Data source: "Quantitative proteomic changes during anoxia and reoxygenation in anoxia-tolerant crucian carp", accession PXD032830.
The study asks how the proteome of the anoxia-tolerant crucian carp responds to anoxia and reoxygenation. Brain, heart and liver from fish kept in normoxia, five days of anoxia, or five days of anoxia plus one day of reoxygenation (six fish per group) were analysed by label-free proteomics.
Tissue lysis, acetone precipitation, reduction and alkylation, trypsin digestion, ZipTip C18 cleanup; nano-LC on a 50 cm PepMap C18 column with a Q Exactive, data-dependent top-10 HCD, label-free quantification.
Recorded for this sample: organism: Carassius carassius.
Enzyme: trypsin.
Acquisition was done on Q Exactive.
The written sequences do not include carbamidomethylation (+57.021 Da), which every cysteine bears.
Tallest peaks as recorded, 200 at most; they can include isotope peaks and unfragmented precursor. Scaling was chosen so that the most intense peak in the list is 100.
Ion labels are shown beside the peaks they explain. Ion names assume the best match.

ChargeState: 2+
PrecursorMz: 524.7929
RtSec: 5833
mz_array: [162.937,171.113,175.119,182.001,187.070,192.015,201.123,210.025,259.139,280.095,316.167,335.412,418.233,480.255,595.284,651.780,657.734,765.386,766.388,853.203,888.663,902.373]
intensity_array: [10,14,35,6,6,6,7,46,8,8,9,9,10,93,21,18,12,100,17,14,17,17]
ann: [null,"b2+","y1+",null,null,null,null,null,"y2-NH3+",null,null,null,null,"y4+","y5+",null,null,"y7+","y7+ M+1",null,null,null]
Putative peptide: GLLGLDGFTR
Conf.: 99%
Runners-up: n/a
PTMs: none | Monoisotopic mass: 1047.5713 Da | Precursor error: -0.0 ppm | Bonds covered: 5 of 9 | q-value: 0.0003 | Order taken from the database: G1-L2, G4-L5, G7-T9